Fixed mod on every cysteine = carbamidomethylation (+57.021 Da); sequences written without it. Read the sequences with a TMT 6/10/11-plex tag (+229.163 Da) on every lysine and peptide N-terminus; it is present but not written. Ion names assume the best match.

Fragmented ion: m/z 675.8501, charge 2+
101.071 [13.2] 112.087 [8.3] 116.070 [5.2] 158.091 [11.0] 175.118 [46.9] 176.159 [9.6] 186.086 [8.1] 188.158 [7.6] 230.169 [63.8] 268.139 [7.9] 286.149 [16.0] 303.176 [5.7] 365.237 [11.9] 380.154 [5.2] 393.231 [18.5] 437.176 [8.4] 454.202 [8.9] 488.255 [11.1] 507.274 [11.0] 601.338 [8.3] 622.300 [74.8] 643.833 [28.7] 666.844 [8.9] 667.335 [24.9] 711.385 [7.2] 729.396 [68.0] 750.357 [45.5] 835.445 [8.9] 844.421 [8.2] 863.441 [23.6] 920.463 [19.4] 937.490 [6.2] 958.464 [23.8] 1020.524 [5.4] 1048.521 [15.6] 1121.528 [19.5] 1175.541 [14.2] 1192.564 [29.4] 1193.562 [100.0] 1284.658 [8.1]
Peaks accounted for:
175.118  y1 +R
303.176  y2 +Q
488.255  y4 +GQ
601.338  y5 +L
729.396  y6 +Q
844.421  y7 +D
958.464  y8 +N
393.231  b1 +Y
507.274  b2 +N
622.300  b3 +D
750.357  b4 +Q
863.441  b5 +L
920.463  b6 +G
1048.521  b7 +Q
158.091  y1-NH3
286.149  y2-NH3
365.237  a1
835.445  a5
1020.524  a7
666.844  prec-H2O++
667.335  prec-NH3++
186.086  internal GQ
101.071  imm Q
112.087  imm R-NH3
230.169  tag ion
ID: YNDQLGQQR
Confidence: 0.99
Chemical formula: C54[13C]4H92N17[15N]O19; Error: -2.5 ppm; Bond coverage: 8 of 8; From protein: AAA+ ATPase domain-containing protein (NEMVEDRAFT_v1g165363, A7S1M1); Measured neutral mass: 1349.686 Da; Order taken from the database: none

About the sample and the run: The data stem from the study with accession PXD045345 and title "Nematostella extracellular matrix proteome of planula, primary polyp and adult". Biological source: Nematostella vectensis. Sample details: material: decellularized mesoglea (extracellular matrix). The enzyme used for digestion was trypsin. The instrument was Q Exactive.